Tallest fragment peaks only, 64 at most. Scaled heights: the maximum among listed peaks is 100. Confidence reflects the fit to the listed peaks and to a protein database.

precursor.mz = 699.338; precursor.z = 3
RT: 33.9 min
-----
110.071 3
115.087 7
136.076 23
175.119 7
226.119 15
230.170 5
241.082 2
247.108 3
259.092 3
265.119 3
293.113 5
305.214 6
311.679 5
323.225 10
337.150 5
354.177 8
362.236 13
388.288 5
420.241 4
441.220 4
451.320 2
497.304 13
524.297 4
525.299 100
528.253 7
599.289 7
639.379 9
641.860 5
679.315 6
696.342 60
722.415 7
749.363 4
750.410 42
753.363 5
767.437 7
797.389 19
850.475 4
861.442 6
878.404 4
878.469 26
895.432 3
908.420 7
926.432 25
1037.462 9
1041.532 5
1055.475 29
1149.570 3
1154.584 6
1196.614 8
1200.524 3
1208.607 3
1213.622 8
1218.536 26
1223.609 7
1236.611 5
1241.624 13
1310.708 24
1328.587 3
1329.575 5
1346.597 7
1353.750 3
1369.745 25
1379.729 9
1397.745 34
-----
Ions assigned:
y1: 175.119
y3: 441.220
y4: 528.253
y5: 599.289
y6: 696.342
y7: 797.389
y8: 926.432
y9: 1055.475
y10: 1218.536
y11: 1346.597
b1: 362.236
b2: 525.299
b4: 750.410
b5: 878.469
b6: 1041.532
y6-17: 679.315
y8-18: 908.420
y9-18: 1037.462
y10-18: 1200.524
y11-18: 1328.587
y11-17: 1329.575
b5-17: 861.442
a2: 497.304
a4: 722.415
a5: 850.475
int(PQ): 226.119
int(EE-18): 241.082
int(EE): 259.092
int(YE-28): 265.119
int(YE): 293.113
int(PQQ): 354.177
imm H: 110.071
imm Y: 136.076
whole tag: 305.214
Peptide: (tmtpro)-GYPQQYEETPASHER, secure
Elemental formula: C85[13C]7H135N23[15N]2O31
Explained intensity: 68%
From protein: Protein Shroom2 (Shroom2, Q7TP36)
Protein positions: 409-423
Protein's organism: Rattus norvegicus
Neutral mass: 2094.992 Da
Order taken from the database: P3-Q4, H13-E14

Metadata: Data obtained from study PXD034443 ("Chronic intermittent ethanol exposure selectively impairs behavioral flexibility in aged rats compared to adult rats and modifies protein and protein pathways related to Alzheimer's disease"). This one is from Rattus norvegicus. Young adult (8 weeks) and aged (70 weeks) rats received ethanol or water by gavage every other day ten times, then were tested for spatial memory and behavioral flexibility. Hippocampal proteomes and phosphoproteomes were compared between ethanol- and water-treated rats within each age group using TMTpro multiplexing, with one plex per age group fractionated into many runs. The sample: material: hippocampus; time: young adult (8 weeks old at start); tmt mix: ethanol gavage and water gavage rats; fraction: 10. Protease: trypsin. Acquisition instrument: Q Exactive HF.